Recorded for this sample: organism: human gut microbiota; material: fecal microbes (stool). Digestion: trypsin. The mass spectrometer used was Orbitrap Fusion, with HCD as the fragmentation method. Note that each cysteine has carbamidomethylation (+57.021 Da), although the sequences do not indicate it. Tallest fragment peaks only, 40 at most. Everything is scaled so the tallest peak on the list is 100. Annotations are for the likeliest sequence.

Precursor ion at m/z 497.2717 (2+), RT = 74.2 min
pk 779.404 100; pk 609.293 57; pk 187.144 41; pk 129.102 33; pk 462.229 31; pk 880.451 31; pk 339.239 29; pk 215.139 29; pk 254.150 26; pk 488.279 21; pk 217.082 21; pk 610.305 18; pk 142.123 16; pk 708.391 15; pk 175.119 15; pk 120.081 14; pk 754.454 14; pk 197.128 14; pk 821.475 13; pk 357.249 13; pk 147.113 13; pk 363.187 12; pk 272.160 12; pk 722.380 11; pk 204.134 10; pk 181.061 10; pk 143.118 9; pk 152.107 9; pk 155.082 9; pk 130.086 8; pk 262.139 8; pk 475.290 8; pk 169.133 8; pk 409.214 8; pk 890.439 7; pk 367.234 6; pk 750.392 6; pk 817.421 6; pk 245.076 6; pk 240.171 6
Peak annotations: 175.119 = y1+ | 462.229 = y4+ | 609.293 = y5+ | 722.380 = y6+ | 779.404 = y7+ | 880.451 = y8+ | 215.139 = b2+ | 272.160 = b3+ | 197.128 = b2-H2O+ | 254.150 = b3-H2O+ | 367.234 = b4-H2O+ | 187.144 = a2+ | 120.081 = immonium F
Peptide matches: {"LTGLFSAER": 0.99}
Calculated mass: 992.5291 Da
Bond coverage: 6 of 8
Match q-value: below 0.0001
Neutral mass: 992.529 Da
Order taken from the database: S6-E8